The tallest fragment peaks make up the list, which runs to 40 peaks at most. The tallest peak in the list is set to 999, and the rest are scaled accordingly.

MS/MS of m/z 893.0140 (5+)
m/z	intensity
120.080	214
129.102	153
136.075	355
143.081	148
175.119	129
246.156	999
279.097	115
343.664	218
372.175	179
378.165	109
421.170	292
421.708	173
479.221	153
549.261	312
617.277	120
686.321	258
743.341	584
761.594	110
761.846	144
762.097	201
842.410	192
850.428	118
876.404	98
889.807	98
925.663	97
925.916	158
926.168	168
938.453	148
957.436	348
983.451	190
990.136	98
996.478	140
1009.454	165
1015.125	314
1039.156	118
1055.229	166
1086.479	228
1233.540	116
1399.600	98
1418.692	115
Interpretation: [Carbamyl]-VYDLTKFLEEHPGGEEVLREQAGGDATENFEDVGHSTDAR
Confidence: fairly high, 90%
Theoretical neutral mass: 4460.0429 Da; Mass error: -2.1 ppm; Explained intensity: 70%; Bonds covered: 13 of 39; Protein match: Cytochrome b5 (CYB5A, P00167); Position in protein: 34-73; Protein's organism: Homo sapiens; Measured neutral mass: 4460.034 Da; Residues the ladder does not order: Y2-D3, L4-H11, P12-D25, A26-N29, S36-D38
Peaks accounted for: 120.080: immonium F | 136.075: immonium Y | 143.081: b(1) | 175.119: y(1) | 246.156: y(2) | 279.097: int YD | 343.664: y(6)²⁺ | 372.175: y(7)²⁺ | 421.170: b(3) | 421.708: y(8)²⁺ | 479.221: y(9)²⁺ | 549.261: y(5) | 617.277: y(11)²⁺ | 686.321: y(6) | 743.341: y(7) | 842.410: y(8) | 938.453: b(25)³⁺ | 957.436: y(9) | 1015.125: y(29)³⁺ | 1086.479: y(10) | 1233.540: y(11) | 1418.692: b(11)

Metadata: The sample comes from Homo sapiens. Cleaved with trypsin. Method used for fragmentation: HCD.